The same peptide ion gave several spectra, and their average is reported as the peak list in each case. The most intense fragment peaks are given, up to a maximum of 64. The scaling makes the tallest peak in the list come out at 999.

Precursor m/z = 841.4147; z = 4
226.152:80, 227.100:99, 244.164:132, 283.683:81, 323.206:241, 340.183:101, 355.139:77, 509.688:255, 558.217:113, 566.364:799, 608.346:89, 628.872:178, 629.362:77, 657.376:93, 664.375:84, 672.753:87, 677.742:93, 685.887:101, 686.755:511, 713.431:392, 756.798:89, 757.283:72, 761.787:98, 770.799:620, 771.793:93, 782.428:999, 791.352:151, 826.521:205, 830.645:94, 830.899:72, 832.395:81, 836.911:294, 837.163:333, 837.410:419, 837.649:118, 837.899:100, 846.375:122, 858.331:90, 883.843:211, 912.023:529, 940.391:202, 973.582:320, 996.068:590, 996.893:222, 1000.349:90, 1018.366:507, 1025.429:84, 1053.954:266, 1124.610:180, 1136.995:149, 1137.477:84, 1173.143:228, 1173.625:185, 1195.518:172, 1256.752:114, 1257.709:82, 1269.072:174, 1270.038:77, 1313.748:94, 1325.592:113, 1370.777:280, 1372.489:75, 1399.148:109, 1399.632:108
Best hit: SC(+57.02)DKT(+27.99)HTC(+57.02)PPC(+57.02)PAPELLGGPSVFLFPPKPK
Certainty: weak
Could also be: S(+27.99)C(+57.02)DKTHTC(+57.02)PPC(+57.02)PAPELLGGPSVFLFPPKPK [very weak]; SC(+57.02)DKTHT(+27.99)C(+57.02)PPC(+57.02)PAPELLGGPSVFLFPPKPK [very weak]
These differ only in where the modification sits.
Peak annotations (first sequence): 244.164: y2, 566.364: y5, 283.683: y5++, 713.431: y6, 826.521: y7, 973.582: y8, 1256.752: y11, 628.872: y11++, 1313.748: y12, 657.376: y12++, 1370.777: y13, 685.887: y13++, 912.023: y17++, 608.346: y17+++, 996.068: y19++, 664.375: y19+++, 1124.610: y21++, 1173.143: y22++, 782.428: y22+++, 757.283: b6, 858.331: b7, 1018.366: b8, 509.688: b8++, 558.217: b9++, 1372.489: b11, 686.755: b11++, 770.799: b13++, 883.843: b15++, 940.391: b16++, 1025.429: b18++, 1053.954: b19++, 1195.518: b22++, 1269.072: b23++, 846.375: b23+++, 1325.592: b24++, 1399.148: b25++, 226.152: y2-H2O, 1000.349: b8-H2O, 677.742: b11-H2O++, 761.787: b13-H2O++, 1136.995: b21-H2O++, 1137.477: b21-NH3++, 836.911: parent-H2O++++, 837.163: parent-NH3++++, 227.100: int(PE), 323.206: int(PPK), 340.183: int(PEL), 355.139: int(C(+57.02)PP), 837.410: parent-NH3++++ iso1, 837.649: parent-NH3++++ iso2, 837.899: parent-NH3++++ iso3, 1399.632: b25++ iso1

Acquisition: These are HCD spectra.